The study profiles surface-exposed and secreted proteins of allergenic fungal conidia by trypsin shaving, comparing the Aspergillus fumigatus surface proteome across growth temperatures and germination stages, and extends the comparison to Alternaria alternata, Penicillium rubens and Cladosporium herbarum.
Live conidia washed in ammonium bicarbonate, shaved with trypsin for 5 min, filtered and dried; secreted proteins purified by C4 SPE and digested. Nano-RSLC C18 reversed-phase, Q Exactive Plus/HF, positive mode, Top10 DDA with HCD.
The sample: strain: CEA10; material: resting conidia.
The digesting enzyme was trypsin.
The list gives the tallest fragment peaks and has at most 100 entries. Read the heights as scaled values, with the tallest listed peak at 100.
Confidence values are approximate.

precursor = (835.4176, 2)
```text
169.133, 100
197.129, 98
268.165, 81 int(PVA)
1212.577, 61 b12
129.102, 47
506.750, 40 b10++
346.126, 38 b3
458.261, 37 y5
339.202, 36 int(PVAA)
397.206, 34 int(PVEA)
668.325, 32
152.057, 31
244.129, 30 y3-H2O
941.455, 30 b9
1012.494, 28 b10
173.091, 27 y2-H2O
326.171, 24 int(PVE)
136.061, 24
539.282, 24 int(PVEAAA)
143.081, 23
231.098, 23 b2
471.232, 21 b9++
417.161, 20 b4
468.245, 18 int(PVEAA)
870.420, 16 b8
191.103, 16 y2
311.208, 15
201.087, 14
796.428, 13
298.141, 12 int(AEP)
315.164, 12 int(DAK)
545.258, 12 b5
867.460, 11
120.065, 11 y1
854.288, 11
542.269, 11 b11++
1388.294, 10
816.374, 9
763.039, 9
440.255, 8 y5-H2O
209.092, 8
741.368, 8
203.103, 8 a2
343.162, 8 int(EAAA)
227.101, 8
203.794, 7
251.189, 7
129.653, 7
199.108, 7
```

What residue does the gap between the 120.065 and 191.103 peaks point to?
That is a gap of 71.038, so it matches alanine (A) (residue mass 71.037).

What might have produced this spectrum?
TEDAKPVEAAAEPVAAT
Certainty: 99%

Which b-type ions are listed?
b2, b3, b4, b5, b8, b9, b10, b11 and b12.

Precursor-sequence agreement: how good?
Calculated m/z 835.4176 implies an error of 0.0 ppm.

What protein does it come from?
Conserved lysine-rich protein, putative (AFUA_4G12450, Q4WQD6, Aspergillus fumigatus), residues 297 to 313.

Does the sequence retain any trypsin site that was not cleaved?
Missed sites: 0.